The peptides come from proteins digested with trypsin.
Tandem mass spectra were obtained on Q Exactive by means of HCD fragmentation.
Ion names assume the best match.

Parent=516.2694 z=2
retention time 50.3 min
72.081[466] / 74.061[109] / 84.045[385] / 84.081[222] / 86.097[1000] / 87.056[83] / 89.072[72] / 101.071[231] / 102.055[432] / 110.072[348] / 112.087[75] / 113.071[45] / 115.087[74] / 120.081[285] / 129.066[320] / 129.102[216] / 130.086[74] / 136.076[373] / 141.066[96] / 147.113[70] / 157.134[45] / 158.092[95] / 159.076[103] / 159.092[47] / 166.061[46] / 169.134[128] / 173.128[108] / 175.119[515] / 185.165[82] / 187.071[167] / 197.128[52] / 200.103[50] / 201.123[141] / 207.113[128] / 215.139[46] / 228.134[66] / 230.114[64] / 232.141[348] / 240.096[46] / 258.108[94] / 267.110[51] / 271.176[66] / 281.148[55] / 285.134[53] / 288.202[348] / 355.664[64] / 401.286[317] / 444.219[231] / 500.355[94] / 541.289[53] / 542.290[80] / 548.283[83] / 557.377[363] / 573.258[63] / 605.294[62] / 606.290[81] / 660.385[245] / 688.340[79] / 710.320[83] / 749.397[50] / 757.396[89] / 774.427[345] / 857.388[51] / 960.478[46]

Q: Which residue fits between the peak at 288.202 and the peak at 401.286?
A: Observed 113.084, residue mass 113.084, matched to leucine or isoleucine (L/I).

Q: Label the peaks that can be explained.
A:
m/z 175.119: y1 +R
m/z 288.202: y2 +L
m/z 401.286: y3 +L
m/z 500.355: y4 +V
m/z 557.377: y5 +G
m/z 660.385: y6 +C
m/z 774.427: y7 +N
m/z 129.066: b2 +AG
m/z 258.108: b3 +E
m/z 158.092: y1-NH3
m/z 271.176: y2-NH3
m/z 757.396: y7-NH3
m/z 240.096: b3-H2O
m/z 101.071: a2
m/z 230.114: a3
m/z 159.076: internal GE-CO
m/z 187.071: internal GE
m/z 72.081: immonium V
m/z 84.045: immonium E-H2O
m/z 86.097: immonium L/I
m/z 87.056: immonium N
m/z 102.055: immonium E
m/z 112.087: immonium R-NH3

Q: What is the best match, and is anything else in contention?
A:
#1 AGENCGVLLR, very strong

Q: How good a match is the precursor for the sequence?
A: The mass error is +1.2 ppm, as the calculated m/z is 516.2688.